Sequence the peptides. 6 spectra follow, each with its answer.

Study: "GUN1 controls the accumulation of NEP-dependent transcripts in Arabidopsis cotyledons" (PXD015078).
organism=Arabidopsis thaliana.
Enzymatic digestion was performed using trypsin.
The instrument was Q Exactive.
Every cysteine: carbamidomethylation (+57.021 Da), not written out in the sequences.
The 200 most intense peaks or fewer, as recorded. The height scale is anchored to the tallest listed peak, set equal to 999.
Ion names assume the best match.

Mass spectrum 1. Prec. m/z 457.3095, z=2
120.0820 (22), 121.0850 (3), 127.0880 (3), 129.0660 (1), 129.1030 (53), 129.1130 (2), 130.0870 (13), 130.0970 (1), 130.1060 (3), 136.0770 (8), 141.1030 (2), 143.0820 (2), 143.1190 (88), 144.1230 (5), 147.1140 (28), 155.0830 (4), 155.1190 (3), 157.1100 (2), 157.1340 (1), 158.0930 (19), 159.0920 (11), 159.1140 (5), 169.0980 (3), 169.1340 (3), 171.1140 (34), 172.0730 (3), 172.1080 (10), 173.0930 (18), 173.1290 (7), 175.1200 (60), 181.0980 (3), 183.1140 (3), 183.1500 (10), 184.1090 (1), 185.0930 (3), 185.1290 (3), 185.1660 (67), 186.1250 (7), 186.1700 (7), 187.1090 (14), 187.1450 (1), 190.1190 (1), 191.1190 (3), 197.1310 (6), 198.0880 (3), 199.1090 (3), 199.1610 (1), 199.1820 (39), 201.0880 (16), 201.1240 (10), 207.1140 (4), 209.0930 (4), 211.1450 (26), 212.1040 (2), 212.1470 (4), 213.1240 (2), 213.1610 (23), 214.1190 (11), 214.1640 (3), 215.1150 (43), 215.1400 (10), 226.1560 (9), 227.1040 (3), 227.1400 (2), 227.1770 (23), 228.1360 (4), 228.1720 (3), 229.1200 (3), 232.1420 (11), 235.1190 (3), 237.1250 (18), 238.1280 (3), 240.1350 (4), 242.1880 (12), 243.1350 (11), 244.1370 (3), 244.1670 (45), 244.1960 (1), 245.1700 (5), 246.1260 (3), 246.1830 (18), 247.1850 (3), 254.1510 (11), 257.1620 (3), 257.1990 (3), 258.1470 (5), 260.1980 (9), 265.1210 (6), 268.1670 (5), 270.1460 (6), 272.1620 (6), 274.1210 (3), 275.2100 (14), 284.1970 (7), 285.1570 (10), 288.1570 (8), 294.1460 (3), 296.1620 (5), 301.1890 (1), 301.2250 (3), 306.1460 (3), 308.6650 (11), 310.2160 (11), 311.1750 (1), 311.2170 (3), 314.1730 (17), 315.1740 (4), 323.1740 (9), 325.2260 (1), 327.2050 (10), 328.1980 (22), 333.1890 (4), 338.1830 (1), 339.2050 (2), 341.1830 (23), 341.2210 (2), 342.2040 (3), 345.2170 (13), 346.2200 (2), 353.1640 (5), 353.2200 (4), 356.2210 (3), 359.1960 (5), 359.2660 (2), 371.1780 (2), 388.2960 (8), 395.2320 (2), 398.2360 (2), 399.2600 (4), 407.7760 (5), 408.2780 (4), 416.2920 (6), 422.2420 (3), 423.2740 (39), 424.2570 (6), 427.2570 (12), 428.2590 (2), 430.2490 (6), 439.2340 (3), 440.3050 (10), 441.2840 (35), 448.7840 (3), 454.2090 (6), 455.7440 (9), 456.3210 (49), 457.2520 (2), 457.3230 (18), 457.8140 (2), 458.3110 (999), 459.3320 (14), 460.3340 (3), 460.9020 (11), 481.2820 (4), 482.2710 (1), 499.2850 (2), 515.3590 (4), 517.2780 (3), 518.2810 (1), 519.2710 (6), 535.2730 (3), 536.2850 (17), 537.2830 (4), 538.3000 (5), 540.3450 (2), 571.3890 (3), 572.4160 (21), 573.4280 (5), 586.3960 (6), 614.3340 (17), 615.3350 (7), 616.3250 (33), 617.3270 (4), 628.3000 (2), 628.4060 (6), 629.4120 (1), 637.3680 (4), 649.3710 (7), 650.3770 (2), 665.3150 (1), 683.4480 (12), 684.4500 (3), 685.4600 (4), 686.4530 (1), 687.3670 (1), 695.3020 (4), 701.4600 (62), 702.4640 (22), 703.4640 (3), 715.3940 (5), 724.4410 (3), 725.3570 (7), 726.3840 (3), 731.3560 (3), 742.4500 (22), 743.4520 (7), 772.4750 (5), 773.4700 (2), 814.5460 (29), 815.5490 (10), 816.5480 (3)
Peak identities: y1+ (147.1140), y2+ (275.2100), y3+ (388.2960), y4+ (459.3320), y5+ (572.4160), y6+ (701.4600), y7+ (814.5460), y7++ (407.7760), b2+ (213.1610), b3+ (342.2040), y1-H2O+ (129.1030), y1-NH3+ (130.0870), y2-H2O+ (257.1990), y6-H2O+ (683.4480), y7-NH3++ (399.2600), a2+ (185.1660), a2+ 13C (186.1700), b2+ 13C (214.1640), y7++ 13C (408.2780), y4+ 13C (460.3340), y6-H2O+ 13C (684.4500), y6+ 13C (702.4640), y6+ 13C2 (703.4640), y7+ 13C (815.5490), y7+ 13C2 (816.5480)
Top hit: VLELALKK (confident, 99%)
Modified residues: none
Residues whose order the peaks leave open: none

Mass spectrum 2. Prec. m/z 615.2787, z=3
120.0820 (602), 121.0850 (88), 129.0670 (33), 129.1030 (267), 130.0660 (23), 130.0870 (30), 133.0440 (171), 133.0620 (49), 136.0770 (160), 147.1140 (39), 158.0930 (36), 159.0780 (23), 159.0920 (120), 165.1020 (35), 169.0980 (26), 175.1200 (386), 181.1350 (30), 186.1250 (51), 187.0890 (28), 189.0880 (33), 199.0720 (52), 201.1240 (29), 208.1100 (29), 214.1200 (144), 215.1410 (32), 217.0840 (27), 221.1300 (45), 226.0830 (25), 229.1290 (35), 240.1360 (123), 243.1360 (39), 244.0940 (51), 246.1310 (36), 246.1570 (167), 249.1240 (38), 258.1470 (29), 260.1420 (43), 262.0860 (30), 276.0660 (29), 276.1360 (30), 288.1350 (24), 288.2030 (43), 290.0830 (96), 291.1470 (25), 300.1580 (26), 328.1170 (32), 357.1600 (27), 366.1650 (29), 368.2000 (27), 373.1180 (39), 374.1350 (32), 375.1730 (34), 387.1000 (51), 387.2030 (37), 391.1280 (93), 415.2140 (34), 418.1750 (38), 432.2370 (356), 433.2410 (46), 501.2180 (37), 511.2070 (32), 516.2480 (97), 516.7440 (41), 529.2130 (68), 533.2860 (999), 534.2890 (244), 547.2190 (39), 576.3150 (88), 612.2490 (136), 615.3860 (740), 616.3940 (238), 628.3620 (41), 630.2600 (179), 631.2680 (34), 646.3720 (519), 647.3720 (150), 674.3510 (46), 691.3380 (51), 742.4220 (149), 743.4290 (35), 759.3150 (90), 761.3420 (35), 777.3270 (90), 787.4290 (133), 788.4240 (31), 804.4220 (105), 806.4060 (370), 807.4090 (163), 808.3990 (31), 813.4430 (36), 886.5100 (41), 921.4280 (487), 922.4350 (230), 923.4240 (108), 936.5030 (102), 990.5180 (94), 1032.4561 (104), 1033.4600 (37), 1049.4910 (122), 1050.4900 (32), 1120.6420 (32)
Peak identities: y1+ (175.1200), y2+ (246.1570), y3+ (432.2370), y4+ (533.2860), y5+ (646.3720), y6+ (806.4060), y7+ (921.4280), y8+ (1049.4910), b2+ (258.1470), b3+ (418.1750), b4+ (547.2190), y1-NH3+ (158.0930), y2-NH3+ (229.1290), y3-NH3+ (415.2140), y3-NH3++ (208.1100), y5-H2O+ (628.3620), y8-NH3+ (1032.4561), y8-H2O++ (516.2480), b2-H2O+ (240.1360), b4-H2O+ (529.2130), b5-H2O+ (630.2600), b6-H2O+ (777.3270), b8-NH3++ (511.2070), internal LT (215.1410), internal TF-CO (221.1300), internal QD (244.0940), internal TF (249.1240), internal TW-CO (260.1420), internal CE-CO (262.0860), internal DC (276.0660), internal FQ (276.1360), internal TW (288.1350), internal CE (290.0830), internal CLT-H2O (357.1600), internal CET-H2O (373.1180), internal CLT (375.1730), internal CET (391.1280), immonium F (120.0820), immonium C(cam) (133.0440), immonium W (159.0920), immonium F 13C (121.0850), y3+ 13C (433.2410), y4+ 13C (534.2890), b5-H2O+ 13C (631.2680), y5+ 13C (647.3720), y6+ 13C (807.4090), y7+ 13C (922.4350), y8-NH3+ 13C (1033.4600), y8+ 13C (1050.4900)
Top hit: EKCETFQDCLTWAR (confident, 99%)
Modified residues: only the fixed ones
Residues whose order the peaks leave open: E1-K2, T5-F6

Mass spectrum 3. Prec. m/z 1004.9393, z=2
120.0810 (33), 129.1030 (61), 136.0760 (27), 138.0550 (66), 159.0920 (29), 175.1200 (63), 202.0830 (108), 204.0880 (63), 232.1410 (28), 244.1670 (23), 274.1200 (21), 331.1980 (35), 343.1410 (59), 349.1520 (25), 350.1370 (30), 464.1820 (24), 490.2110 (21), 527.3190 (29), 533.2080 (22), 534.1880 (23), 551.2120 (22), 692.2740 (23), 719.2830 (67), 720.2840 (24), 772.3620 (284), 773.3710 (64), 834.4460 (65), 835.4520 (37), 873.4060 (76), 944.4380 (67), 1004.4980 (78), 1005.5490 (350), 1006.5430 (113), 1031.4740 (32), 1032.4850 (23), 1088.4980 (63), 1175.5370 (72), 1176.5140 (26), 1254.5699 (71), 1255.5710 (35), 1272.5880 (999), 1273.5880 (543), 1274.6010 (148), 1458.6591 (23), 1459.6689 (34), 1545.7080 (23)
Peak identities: y1+ (175.1200), y2+ (232.1410), y7+ (772.3620), y8+ (873.4060), y9+ (944.4380), y10+ (1031.4740), y11+ (1088.4980), y12+ (1175.5370), y13+ (1272.5880), y14+ (1458.6591), y15+ (1545.7080), b2+ (202.0830), b3+ (349.1520), b4+ (464.1820), b5+ (551.2120), y13-H2O+ (1254.5699), b5-H2O+ (533.2080), b5-NH3+ (534.1880), b6-H2O+ (719.2830), internal SW (274.1200), internal FDS (350.1370), immonium F (120.0810), immonium W (159.0920), b6-H2O+ 13C (720.2840), y7+ 13C (773.3710), y10+ 13C (1032.4850), y13-H2O+ 13C (1255.5710), y13+ 13C (1273.5880), y13+ 13C2 (1274.6010), y14+ 13C (1459.6689)
Top hit: SNFDSWPSGSATPANEEGR (confident, 99%)
Modified residues: none
Residues whose order the peaks leave open: S1-N2, P13-E17

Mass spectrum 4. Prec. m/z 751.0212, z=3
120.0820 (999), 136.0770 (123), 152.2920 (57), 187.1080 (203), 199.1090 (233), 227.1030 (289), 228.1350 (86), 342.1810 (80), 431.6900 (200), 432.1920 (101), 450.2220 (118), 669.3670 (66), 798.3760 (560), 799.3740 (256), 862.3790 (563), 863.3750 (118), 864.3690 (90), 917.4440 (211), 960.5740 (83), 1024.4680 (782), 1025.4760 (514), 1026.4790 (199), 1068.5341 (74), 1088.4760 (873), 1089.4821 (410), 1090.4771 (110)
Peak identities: y6+ (862.3790), y6++ (431.6900), y8+ (1088.4760), b2+ (228.1350), b3+ (342.1810), b6+ (669.3670), b8+ (917.4440), y6-CH4SO+ (798.3760), internal PE-CO (199.1090), internal PE (227.1030), immonium F (120.0820), y6++ 13C (432.1920), y6-CH4SO+ 13C (799.3740), y6+ 13C (863.3750), y8+ 13C (1089.4821), y8+ 13C2 (1090.4771)
Top hit: INNLDVTM[+15.9949]VFPEPWCM[+15.9949]PR (fairly confident, 90%)
Modified residues: oxidation on M8 and oxidation on M16
Residues whose order the peaks leave open: I1-N2, L4-V6, T7-M8, V9-F10, P11-E12, P13-R18

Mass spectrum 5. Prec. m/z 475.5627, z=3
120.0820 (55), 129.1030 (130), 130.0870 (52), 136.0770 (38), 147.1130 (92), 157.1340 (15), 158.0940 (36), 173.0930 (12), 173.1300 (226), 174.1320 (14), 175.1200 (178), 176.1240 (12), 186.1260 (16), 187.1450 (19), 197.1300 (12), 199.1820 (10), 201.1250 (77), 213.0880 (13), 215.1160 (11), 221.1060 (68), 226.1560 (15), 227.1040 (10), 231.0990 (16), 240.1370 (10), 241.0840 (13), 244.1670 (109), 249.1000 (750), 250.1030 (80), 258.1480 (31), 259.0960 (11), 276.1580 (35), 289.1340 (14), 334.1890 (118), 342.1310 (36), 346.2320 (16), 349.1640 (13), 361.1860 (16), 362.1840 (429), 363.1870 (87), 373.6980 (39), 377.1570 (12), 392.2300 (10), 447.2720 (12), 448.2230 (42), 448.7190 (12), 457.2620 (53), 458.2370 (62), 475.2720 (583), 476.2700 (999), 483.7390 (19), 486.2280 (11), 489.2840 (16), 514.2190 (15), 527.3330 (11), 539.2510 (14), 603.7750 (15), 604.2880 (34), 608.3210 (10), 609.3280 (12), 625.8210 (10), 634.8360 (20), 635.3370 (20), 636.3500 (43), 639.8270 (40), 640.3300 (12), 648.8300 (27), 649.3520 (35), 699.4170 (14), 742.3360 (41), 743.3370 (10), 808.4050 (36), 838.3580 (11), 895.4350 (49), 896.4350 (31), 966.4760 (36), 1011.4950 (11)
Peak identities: y1+ (175.1200), y3+ (361.1860), y4+ (489.2840), y5+ (636.3500), y7+ (808.4050), y8+ (895.4350), y8++ (448.2230), y9+ (966.4760), y9++ (483.7390), b2+ (201.1250), y1-NH3+ (158.0940), y10-H2O++ (539.2510), y11-H2O++ (603.7750), a2+ (173.1300), immonium F (120.0820), a2+ 13C (174.1320), y1+ 13C (176.1240), y8+ 13C (896.4350)
Top hit: SLEEASGDFKGER (confident, 99%)
Modified residues: none
Residues whose order the peaks leave open: S1-L2, G7-D8, G11-E12

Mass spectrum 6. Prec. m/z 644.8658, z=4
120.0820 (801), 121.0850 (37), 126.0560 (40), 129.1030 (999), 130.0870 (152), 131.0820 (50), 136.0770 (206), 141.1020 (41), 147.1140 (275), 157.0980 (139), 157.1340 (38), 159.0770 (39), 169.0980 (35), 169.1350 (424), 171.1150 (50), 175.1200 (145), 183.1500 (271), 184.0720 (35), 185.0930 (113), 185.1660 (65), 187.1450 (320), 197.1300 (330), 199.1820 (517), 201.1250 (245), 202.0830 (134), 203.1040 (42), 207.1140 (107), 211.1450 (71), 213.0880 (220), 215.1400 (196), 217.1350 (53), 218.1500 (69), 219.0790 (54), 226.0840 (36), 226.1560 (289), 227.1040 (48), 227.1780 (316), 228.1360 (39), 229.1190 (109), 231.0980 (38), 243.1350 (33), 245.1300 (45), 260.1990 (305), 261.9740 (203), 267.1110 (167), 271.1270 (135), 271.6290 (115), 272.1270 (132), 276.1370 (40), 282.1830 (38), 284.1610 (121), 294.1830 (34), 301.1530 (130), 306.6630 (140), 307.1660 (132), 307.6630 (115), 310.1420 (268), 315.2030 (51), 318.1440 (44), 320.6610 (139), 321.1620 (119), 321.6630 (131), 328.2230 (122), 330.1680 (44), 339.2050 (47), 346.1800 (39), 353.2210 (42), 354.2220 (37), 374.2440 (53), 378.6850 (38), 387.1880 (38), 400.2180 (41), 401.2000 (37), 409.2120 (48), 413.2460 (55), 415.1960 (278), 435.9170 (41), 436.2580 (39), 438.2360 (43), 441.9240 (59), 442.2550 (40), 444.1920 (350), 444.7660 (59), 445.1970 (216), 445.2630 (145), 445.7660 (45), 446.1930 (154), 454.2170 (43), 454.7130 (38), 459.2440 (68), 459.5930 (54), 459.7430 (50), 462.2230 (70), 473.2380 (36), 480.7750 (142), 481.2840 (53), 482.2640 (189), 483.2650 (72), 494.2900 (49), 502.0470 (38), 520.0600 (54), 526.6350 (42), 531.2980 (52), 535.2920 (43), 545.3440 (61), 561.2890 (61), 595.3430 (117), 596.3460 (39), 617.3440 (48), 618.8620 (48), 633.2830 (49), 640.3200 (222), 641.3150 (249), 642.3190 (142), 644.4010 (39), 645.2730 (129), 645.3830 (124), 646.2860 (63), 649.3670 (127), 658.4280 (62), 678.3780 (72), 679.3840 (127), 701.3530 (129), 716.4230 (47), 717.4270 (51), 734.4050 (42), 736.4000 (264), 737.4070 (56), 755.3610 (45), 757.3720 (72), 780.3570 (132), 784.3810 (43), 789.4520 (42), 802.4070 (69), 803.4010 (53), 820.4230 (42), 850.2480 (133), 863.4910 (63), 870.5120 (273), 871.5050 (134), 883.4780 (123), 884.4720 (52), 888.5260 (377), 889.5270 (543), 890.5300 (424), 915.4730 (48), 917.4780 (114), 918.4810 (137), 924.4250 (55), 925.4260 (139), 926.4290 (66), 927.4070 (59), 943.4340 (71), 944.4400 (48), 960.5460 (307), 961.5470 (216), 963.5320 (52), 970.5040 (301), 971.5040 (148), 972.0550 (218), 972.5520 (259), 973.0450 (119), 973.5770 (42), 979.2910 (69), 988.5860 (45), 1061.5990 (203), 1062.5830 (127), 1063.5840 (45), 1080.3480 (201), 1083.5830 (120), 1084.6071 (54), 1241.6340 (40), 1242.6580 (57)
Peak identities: y1+ (147.1140), y2+ (260.1990), y3+ (374.2440), y5+ (649.3670), y6+ (736.4000), y7+ (883.4780), y8+ (970.5040), y9+ (1083.5830), y17++ (972.0550), y19++ (1084.6071), b2+ (197.1300), b3+ (294.1830), b4+ (409.2120), y1-H2O+ (129.1030), y1-NH3+ (130.0870), y17-NH3++ (963.5320), b6-NH3+ (617.3440), a2+ (169.1350), internal PPD (310.1420), internal PIQ (339.2050), internal PDPK (438.2360), internal PPDPK (535.2920), immonium F (120.0820), immonium F 13C (121.0850), y6+ 13C (737.4070), y8+ 13C (971.5040), y17++ 13C (972.5520), y17++ 13C2 (973.0450)
Top hit: VPPDPKPIQIIHSAISFSFQNLK (confident, 99%)
Modified residues: none
Residues whose order the peaks leave open: V1-P2, P5-K6, P7-A14, F19-Q20